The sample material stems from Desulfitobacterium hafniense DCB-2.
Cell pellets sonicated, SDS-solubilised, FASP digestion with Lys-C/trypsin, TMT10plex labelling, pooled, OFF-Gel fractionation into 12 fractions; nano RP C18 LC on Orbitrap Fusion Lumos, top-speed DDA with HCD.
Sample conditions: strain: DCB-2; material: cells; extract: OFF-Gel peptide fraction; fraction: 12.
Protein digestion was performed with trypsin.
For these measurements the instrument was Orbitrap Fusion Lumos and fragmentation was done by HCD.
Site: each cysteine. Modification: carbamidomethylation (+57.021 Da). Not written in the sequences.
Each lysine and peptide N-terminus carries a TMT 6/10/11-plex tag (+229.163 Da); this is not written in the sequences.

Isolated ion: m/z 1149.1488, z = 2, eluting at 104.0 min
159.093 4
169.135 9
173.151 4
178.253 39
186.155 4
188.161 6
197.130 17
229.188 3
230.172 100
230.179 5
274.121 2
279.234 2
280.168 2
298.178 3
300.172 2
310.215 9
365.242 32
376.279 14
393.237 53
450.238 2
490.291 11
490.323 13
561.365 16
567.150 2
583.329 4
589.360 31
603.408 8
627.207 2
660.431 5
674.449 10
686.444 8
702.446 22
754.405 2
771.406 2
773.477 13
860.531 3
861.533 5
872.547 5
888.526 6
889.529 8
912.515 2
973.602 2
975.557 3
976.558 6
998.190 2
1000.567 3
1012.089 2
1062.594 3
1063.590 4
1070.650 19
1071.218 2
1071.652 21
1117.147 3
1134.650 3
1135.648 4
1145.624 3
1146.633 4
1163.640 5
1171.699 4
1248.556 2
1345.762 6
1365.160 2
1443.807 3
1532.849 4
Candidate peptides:
1. YPVIWSSTPTVSM(+15.99)LNK, very strong, 99%
Modifications: oxidation on M13; Elemental formula: C100[13C]8H171N21[15N]2O29S; Precursor error: +12.5 ppm; Intensity explained: 75%; Cleavages seen: 11 of 15; Measured neutral mass: 2296.283 Da
Peak identities: 159.093 imm. W, 230.172 whole tag, 280.168 int. PTV-H2O, 298.178 int. PTV, 310.215 int. PVI, 365.242 a1, 376.279 y1, 393.237 b1, 490.291 b2, 490.323 y2, 561.365 a3, 583.329 int. PVIWS, 589.360 b3, 603.408 y3, 674.449 a4, 686.444 y4-CH4SO, 702.446 b4, 773.477 y5-CH4SO, 860.531 a5, 872.547 y6-CH4SO, 888.526 b5, 973.602 y7-CH4SO, 975.557 b6, 1062.594 b7, 1063.590 b7 M+1, 1070.650 y8-CH4SO, 1071.652 y8-CH4SO M+1, 1117.147 prec-CH4SO(2+), 1134.650 y8, 1135.648 a8, 1145.624 b8-H2O, 1146.633 b8-H2O M+1, 1163.640 b8, 1171.699 y9-CH4SO, 1345.762 y11-CH4SO